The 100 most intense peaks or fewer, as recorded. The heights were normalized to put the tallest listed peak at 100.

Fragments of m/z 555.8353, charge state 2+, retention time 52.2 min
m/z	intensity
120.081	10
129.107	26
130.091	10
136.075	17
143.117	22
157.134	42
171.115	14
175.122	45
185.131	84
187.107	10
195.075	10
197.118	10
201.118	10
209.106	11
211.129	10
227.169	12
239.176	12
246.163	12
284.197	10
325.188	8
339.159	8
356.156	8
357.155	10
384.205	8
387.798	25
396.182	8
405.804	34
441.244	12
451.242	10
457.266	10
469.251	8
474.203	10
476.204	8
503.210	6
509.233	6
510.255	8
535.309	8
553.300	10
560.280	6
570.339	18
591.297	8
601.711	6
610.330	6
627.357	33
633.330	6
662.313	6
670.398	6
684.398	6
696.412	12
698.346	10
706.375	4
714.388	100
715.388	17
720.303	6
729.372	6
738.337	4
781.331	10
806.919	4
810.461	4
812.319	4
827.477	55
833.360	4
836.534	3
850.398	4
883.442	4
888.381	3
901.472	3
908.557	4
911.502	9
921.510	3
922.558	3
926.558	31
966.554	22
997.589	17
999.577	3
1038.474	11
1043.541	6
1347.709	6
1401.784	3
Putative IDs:
* IAVLSGPNLAR [0.99]
Calculated monoisotopic mass: 1109.6557 Da
Error: +0.3 ppm
Explained intensity: 50%
Cleavages seen: 7 of 10
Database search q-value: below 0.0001
Protein: Glycerol-3-phosphate dehydrogenase [NAD(P)+] (gpsA, Q8NQV3)
Residues: 131-141
Organism: Corynebacterium glutamicum
Observed mass: 1109.656 Da
Residues whose order the peaks leave open: P7-A10
Fragment annotation:
175.122	y1 +R
570.339	y5
627.357	y6 +G
714.388	y7 +S
827.477	y8 +L
926.558	y9 +V
997.589	y10 +A
185.131	b2 +IA
284.197	b3 +V
553.300	y5-NH3
610.330	y6-NH3
810.461	y8-NH3
157.134	a2
143.117	int(AV-CO)
171.115	int(AV)
325.188	int(PNL)
356.156	int(SGPN)
715.388	y7 13C

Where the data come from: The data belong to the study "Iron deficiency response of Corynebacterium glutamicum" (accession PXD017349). Sample: Corynebacterium glutamicum ATCC 13032. Experimental condition: strain: ATCC 13032; genotype: wild type; material: cells; medium: glucose minimal medium; time: late exponential phase; treatment: regular iron; dose: 36 µM iron. enzyme=trypsin. Instrument used: TripleTOF 6600.